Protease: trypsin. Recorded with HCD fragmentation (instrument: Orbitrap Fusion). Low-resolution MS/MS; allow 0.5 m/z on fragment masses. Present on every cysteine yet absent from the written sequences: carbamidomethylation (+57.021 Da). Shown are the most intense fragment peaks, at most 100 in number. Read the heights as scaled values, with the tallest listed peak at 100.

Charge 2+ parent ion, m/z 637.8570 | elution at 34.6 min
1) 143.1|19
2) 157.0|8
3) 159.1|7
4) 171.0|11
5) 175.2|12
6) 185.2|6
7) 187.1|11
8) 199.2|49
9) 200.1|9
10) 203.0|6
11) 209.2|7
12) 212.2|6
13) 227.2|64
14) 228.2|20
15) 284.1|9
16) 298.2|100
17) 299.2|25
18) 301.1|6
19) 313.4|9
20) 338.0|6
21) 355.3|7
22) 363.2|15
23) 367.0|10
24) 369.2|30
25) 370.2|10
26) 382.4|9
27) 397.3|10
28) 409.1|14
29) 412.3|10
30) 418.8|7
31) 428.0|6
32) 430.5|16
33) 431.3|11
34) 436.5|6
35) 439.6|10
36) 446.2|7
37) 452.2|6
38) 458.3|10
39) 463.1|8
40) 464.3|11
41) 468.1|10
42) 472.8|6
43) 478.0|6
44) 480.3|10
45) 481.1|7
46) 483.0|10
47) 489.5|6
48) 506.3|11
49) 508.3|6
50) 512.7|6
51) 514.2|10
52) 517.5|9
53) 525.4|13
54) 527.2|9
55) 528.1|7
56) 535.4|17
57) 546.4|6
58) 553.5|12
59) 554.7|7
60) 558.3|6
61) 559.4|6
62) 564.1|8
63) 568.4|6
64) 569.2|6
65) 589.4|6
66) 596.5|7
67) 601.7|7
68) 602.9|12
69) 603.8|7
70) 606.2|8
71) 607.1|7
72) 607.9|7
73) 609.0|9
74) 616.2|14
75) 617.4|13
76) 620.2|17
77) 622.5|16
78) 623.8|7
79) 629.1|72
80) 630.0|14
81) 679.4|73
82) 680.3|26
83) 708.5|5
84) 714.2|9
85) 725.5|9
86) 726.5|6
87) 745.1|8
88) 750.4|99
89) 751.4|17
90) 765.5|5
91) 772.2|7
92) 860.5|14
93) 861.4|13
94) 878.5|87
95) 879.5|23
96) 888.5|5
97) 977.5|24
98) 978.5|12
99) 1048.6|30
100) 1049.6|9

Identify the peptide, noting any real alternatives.
LLAVQAGSATSTR
Probability: 99%

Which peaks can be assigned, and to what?
y1 175.2
a2 199.2
b2-H2O 209.2
b2 227.2
b3 298.2
y3 363.2
a4 369.2
b4 397.3
y4-H2O 446.2
y4 464.3
y10^2 489.5
b5-NH3 508.3
b5 525.4
y5 535.4
a6 568.4
b6 596.5
y6 622.5
p-H2O^2 629.1
y7 679.4
y7 13C 680.3
y8 750.4
y8 13C 751.4
y9 878.5
y9 13C 879.5
y10 977.5
y10 13C 978.5
y11 1048.6
y11 13C 1049.6

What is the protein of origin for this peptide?
Metallophosphoesterase (KEC54_25465, A0AAX3WGL6), residues 226 to 238; it is shared, with other genes numbering 1.

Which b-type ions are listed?
b2, b3, b4, b5 and b6.

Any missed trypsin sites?
No site was missed.

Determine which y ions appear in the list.
y1, y3, y4, y5, y6, y7, y8, y9, y10 and y11.